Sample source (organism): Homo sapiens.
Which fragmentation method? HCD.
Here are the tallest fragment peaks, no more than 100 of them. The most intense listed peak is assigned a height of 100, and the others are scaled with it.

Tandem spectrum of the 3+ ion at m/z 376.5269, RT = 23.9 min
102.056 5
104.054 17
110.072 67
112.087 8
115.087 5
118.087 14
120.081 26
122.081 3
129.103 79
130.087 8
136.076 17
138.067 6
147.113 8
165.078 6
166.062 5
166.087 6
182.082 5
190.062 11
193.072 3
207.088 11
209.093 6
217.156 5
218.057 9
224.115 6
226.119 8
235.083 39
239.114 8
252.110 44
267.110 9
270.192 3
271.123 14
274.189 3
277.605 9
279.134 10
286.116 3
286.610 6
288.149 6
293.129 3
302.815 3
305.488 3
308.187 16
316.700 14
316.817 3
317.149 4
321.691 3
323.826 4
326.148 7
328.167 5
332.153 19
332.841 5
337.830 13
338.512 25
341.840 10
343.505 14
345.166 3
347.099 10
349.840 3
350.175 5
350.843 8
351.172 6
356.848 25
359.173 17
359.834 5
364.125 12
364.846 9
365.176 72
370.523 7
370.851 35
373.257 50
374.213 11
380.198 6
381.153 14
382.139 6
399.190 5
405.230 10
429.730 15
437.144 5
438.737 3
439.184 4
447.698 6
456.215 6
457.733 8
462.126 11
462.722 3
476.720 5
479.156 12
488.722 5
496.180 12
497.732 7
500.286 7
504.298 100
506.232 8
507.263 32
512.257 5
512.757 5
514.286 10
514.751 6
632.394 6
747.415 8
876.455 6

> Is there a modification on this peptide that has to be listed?
None.

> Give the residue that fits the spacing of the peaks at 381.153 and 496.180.
A residue mass of 115.027, that of aspartate (D), matches the observed gap of 115.027.

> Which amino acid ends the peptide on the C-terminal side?
Valine, i.e. V.

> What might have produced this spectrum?
NHEDKMRVV (confidence 99%)

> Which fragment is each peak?
102.056 immonium E; 104.054 immonium M; 110.072 immonium H; 112.087 immonium R-NH3; 118.087 y1; 217.156 y2; 224.115 a2; 235.083 b2-NH3; 239.114 int HE-CO; 252.110 b2; 267.110 int HE; 288.149 int MR; 308.187 y5-NH3^2+; 316.700 y5^2+; 338.512 y8^3+; 364.125 b3-NH3; 370.523 prec-H2O^3+; 370.851 prec-NH3^3+; 373.257 y3; 374.213 y6^2+; 381.153 b3; 382.139 int HED; 429.730 y7-H2O^2+; 438.737 y7^2+; 447.698 b7-NH3^2+; 456.215 b7^2+; 479.156 b4-NH3; 496.180 b4; 504.298 y4; 507.263 y8^2+; 632.394 y5; 747.415 y6; 876.455 y7